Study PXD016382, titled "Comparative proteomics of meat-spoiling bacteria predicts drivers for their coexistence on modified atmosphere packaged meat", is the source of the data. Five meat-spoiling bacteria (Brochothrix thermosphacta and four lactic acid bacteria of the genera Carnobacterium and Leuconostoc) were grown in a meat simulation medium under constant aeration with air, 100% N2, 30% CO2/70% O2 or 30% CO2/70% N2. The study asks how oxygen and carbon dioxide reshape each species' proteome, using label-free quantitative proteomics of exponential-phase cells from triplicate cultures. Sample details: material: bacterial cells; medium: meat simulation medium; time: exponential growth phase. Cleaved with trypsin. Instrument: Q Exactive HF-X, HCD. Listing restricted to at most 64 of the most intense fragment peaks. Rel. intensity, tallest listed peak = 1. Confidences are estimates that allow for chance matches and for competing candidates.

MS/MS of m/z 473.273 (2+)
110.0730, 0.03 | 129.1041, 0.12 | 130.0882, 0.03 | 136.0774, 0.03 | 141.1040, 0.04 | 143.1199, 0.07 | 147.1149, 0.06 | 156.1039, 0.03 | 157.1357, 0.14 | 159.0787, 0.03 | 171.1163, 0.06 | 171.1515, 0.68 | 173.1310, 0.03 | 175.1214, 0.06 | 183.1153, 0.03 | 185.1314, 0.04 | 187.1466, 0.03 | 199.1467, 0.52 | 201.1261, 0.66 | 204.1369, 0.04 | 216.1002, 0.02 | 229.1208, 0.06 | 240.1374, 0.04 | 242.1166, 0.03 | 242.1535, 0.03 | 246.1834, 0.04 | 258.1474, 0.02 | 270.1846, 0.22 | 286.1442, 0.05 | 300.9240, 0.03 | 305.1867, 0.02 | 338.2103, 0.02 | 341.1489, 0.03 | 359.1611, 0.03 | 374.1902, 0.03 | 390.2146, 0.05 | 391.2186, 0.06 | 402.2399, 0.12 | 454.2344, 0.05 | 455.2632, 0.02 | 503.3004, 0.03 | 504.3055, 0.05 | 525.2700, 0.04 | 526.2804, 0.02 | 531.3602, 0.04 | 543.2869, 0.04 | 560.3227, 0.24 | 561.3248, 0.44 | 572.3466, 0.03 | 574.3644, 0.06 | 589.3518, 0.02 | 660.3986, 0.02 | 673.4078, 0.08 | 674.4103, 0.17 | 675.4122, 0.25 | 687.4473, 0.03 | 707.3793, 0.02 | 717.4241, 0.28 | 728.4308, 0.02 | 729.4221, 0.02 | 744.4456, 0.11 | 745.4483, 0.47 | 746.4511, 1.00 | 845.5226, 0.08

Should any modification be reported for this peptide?
No, none.

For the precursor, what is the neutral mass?
The expression (m/z − 1.00728) × 2 evaluates to 944.531 Da.

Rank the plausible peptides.
DIGEATIVK, probability 98%

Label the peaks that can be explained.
[(201.1261, "a2"), (717.4241, "y7"), (129.1041, "y1-H2O"), (147.1149, "y1"), (229.1208, "b2"), (286.1442, "b3"), (246.1834, "y2"), (531.3602, "y5"), (130.0882, "y1-NH3"), (660.3986, "y6"), (258.1474, "a3")]
Likely interfering peptide: VVAIGISQR, charge 2, m/z 471.80; its peaks: y1 175.1214, b2 199.1467, b3 270.1846, y3 390.2146, y4 503.3004, y5 560.3227, y6 673.4078, y7 744.4456